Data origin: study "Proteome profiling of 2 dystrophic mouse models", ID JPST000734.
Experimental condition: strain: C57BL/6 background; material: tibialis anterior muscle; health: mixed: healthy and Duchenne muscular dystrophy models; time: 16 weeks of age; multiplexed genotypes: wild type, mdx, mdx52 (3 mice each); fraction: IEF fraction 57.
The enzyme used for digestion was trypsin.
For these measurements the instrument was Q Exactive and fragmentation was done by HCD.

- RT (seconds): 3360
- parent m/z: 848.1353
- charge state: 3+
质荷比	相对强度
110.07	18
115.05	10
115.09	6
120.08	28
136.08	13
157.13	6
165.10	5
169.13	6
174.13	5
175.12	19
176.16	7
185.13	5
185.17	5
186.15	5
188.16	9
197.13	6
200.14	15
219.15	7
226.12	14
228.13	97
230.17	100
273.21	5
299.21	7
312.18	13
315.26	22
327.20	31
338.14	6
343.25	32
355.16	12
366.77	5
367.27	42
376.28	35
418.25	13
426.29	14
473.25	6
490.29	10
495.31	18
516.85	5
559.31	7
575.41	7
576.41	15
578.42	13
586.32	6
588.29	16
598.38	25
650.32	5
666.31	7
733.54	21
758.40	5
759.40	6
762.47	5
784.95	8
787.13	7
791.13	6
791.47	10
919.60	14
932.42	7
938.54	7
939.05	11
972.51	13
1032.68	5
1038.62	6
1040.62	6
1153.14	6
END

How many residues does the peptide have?
15 residues in total.

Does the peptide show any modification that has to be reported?
Yes, as follows: a TMT 6/10/11-plex tag on the N-terminus, dioxidation on M2, carbamidomethylation on C3, a TMT 6/10/11-plex tag on K14 and a TMT 6/10/11-plex tag on K15.

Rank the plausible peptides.
[TMT6plex]-LM[Dioxidation]C[Carbamidomethyl]PQEIVDYIADK[TMT6plex]K[TMT6plex]
Probability correct: 0.90

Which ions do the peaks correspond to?
cleaved tag 230.17
y2++ 367.27
y1+ 376.28
b1+ 343.25
y6++ 598.38
a1+ 315.26
y2+ 733.54
y4+ 919.60
imm. Y 136.08
internal PQE 355.16
y12++ 939.05
b3+ 666.31
y5+ 1032.68
y5++ 516.85

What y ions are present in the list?
y1, y2, y4, y5, y6 and y12.